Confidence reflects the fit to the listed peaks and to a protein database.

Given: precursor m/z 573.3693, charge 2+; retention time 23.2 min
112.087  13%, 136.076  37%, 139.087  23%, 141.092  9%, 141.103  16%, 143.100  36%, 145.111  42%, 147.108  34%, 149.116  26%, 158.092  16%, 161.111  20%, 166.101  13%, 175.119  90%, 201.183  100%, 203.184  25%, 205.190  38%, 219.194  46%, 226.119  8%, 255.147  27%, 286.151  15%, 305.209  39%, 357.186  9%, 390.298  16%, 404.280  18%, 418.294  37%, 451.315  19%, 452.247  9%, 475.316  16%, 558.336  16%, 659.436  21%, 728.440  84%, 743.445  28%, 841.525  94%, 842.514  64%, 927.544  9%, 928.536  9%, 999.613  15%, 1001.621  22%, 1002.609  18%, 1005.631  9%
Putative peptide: [+304.2054]-IGLAIAQR
Certainty: 0.98
Alternatives: none
PTMs: an iTRAQ 8-plex tag on the N-terminus
Elemental formula: C44[13C]7H92N15[15N]O13
Calculated monoisotopic mass: 1144.7235 Da
Share of listed intensity explained: 31%
Bond coverage: 5 of 7
Protein match: Glyoxylate reductase/hydroxypyruvate reductase (A0A3Q1FCC0)
Residues: 165-172
Precursor neutral mass: 1144.724 Da
Assignments: imm. R-NH3 112.087; y1-NH3 158.092; y1 175.119; y2-NH3 286.151; intact tag 305.209; y3-NH3 357.186; a1 390.298; b1 418.294; b2 475.316; y5 558.336; b4 659.436; y7 728.440

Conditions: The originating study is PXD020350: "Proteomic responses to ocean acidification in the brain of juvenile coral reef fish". In terms of species, the sample is from Acanthochromis polyacanthus. The sample: material: whole brain; time: juvenile, 5 weeks old; extract: protein, tryptic peptides, SCX fractionated; mixed channels: control and elevated CO2 (short-term, long-term, inter-generational) for sensitive and tolerant parental phenotypes. Proteins were digested with trypsin. The experiment used Q Exactive HF as its mass spectrometer.